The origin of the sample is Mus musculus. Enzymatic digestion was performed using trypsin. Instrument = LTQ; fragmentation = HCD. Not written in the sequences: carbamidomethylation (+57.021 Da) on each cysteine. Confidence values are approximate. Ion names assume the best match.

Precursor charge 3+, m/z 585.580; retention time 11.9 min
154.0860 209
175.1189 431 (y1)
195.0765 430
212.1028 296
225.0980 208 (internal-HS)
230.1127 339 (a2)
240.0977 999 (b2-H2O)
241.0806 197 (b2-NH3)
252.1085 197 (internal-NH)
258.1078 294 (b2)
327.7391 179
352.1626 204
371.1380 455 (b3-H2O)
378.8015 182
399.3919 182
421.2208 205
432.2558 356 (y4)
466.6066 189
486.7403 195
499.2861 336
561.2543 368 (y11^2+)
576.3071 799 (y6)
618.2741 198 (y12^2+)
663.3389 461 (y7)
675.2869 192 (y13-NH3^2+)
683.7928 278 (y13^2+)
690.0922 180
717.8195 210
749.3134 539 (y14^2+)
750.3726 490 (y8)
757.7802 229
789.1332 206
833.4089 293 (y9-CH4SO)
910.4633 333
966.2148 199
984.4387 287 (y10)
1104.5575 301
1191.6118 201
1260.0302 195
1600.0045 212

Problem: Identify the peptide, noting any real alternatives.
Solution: EQMMNHSM(+15.99)SSGSGSLR
Assignment confidence: 0.99
Not ruled out: n/a

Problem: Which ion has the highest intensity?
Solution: The ion b2-H2O gives the peak at m/z 240.0977; it corresponds to the first 2 residues (EQ), charge 1+ after loss of water.

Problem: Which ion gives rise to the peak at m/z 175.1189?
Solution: The peak at m/z 175.1189 is y1: the last residue (R), charge 1+.

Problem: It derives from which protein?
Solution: Disks large homolog 2 (Dlg2, Q91XM9), residues 517 to 532.

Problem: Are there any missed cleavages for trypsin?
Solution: There are none.